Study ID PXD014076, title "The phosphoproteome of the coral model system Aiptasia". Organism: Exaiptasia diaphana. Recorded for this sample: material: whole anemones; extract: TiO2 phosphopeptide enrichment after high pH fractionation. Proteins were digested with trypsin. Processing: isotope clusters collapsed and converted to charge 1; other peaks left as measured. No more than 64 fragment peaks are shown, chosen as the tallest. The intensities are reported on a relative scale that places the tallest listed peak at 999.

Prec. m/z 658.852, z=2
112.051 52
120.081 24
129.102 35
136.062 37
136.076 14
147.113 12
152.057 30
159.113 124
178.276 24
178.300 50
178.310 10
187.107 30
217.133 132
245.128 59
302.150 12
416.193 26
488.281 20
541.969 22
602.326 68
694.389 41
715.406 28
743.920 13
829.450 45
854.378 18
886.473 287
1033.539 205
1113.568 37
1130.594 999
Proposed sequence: SVPFGNINNNLK
Confidence: 0.99
Mods: none | Theoretical neutral mass: 1315.6884 Da | Explained intensity: 87% | Cleavages seen: 8 of 11 | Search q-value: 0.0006 | Protein match: MACPF domain-containing protein (A0A913YTE4) | Taxon: Exaiptasia diaphana | Residues the ladder does not order: S1-V2, N9-L11
Peak identities:
147.113,y1
488.281,y4
602.326,y5
715.406,y6
829.450,y7
886.473,y8
1033.539,y9
1130.594,y10
187.107,b2
129.102,y1-H2O
1113.568,y10-NH3
159.113,a2
217.133,int PF-CO
245.128,int PF
302.150,int PFG
416.193,int PFGN
120.081,F immonium